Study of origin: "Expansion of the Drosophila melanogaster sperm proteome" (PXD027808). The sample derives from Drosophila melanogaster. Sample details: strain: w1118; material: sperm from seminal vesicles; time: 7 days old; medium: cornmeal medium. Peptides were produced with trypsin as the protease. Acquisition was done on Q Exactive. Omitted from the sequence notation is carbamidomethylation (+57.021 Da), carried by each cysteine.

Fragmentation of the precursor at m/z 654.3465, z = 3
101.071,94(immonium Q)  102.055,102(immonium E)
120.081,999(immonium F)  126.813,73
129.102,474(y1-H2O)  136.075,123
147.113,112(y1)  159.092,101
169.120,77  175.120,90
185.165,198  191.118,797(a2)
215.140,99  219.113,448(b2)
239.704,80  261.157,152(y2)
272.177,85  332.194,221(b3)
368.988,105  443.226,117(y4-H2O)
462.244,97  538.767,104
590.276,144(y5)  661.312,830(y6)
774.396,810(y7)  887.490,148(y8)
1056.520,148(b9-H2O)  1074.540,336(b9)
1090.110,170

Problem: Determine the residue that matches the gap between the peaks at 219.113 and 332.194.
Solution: The two peaks differ by 113.081; this matches leucine or isoleucine (L/I), residue mass 113.084.

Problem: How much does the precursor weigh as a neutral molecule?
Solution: 1960.018 Da; that is (m/z − 1.00728) times 3.

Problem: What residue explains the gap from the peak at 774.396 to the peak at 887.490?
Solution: They sit 113.094 apart, and that matches leucine or isoleucine (L/I) (residue mass 113.084).

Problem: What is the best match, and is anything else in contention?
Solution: AFIDKELQEILAEEANK (confidence 99%)